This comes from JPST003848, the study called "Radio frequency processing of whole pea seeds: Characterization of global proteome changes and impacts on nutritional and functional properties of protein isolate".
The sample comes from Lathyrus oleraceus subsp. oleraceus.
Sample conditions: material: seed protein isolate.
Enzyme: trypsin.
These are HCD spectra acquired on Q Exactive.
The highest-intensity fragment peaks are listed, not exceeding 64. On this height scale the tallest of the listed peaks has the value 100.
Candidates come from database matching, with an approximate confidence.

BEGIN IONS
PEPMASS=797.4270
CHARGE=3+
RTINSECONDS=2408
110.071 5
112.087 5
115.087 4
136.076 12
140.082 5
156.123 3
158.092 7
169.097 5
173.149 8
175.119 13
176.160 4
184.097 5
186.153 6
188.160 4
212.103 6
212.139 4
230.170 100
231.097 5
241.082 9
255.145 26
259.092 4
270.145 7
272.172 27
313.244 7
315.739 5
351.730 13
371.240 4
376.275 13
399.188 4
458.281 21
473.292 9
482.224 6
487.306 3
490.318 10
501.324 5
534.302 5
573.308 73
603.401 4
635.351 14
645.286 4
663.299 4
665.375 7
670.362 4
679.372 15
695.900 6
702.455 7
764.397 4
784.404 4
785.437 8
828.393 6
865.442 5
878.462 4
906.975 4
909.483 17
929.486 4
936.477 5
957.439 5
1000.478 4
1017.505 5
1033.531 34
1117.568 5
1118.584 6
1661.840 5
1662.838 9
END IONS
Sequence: [TMT6plex]-K[Succinyl]DPNSEK[TMT6plex]PATETYVPR (confidence 90%)
PTMs: a TMT 6/10/11-plex tag on the N-terminus, succinylation on K1 and a TMT 6/10/11-plex tag on K7 | Theoretical neutral mass: 2389.2531 Da | Precursor mass error: +2.5 ppm | Intensity explained: 69% | Bonds covered: 14 of 15 | Precursor neutral mass: 2389.259 Da
Ions assigned: {"175.119": "y1", "272.172": "y2", "371.240": "y3", "534.302": "y4", "635.351": "y5", "764.397": "y6", "865.442": "y7", "936.477": "y8", "1033.531": "y9", "695.900": "y10^2+", "909.483": "y14^2+", "458.281": "b1", "573.308": "b2", "670.362": "b3", "784.404": "b4", "1000.478": "b6", "679.372": "b7^2+", "878.462": "b11^2+", "158.092": "y1-NH3", "255.145": "y2-NH3", "169.097": "PA internal", "212.103": "PN internal", "231.097": "TE internal", "270.145": "PAT internal", "399.188": "PATE internal", "487.306": "EK[TMT6plex] internal", "663.299": "PATETY internal", "785.437": "PNSEK[TMT6plex] internal", "112.087": "Imm-R-NH3", "136.076": "Imm-Y", "230.170": "tag ion"}